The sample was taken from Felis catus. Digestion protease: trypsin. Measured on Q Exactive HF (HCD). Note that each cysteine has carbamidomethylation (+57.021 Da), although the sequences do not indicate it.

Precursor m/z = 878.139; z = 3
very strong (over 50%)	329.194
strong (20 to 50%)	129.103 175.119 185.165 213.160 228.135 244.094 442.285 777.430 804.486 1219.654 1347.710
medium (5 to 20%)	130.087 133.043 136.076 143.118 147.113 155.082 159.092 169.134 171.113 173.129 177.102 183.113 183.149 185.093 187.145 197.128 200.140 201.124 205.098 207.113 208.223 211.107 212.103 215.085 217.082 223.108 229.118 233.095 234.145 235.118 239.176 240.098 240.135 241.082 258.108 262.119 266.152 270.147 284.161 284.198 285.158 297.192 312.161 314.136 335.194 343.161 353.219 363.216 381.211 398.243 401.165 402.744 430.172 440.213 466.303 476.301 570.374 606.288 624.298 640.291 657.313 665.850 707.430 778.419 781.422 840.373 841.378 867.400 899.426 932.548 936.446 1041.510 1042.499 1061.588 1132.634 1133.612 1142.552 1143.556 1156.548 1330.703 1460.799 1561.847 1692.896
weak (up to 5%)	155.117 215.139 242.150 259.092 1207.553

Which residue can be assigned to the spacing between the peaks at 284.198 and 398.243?
They sit 114.045 apart, and that matches asparagine (N) (residue mass 114.043).

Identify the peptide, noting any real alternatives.
1. LGLNLDQWMTIQSAEQPHKIPGR: firm, 99%

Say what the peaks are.
y3 = 329.19; y7 = 804.49; y1 = 175.12; y11 = 1219.65; y12 = 1347.71; b2 = 171.11; internal GLN = 285.16; y5 = 570.37; y14 = 1561.85; y10 = 1132.63; immonium W = 159.09; a2 = 143.12; b4 = 398.24; y8 = 932.55; internal PHK = 363.22; y9 = 1061.59; internal DQW = 430.17; y12-NH3 = 1330.70; y13 = 1460.80; internal PHKI = 476.30; internal NLD = 343.16; b3 = 284.20; y6 = 707.43; y7++ = 402.74; y12-NH3++ = 665.85; y15 = 1692.90; y14++ = 781.42; b4-NH3 = 381.21

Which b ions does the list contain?
b2, b3 and b4.

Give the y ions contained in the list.
y1, y3, y5, y6, y7, y8, y9, y10, y11, y12, y13, y14 and y15.